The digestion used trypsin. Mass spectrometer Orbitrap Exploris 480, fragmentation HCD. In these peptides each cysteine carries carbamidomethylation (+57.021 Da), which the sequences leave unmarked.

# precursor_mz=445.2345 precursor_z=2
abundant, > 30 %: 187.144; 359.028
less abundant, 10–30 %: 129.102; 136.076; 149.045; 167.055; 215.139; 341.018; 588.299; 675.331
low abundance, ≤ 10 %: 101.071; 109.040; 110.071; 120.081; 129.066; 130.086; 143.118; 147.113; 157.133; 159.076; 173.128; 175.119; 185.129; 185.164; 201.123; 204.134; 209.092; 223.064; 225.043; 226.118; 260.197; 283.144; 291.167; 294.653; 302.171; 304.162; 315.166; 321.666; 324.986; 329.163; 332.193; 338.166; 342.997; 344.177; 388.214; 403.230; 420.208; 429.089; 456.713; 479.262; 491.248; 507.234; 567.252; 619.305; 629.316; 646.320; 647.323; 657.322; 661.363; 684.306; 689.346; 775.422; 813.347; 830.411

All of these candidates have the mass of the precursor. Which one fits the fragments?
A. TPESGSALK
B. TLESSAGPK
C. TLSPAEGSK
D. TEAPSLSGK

C
Match counts for b and y ions: 2 for A, 5 for B, 10 for C and 3 for D.

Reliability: 99%
Peak labels:
129.102,y1-H2O
130.086,y1-NH3
147.113,y1
187.144,a2
215.139,b2
291.167,y3
294.653,y6^2+
302.171,b3
329.163,y7-H2O^2+
338.166,y7^2+
420.208,y4
491.248,y5
588.299,y6
657.322,y7-H2O
675.331,y7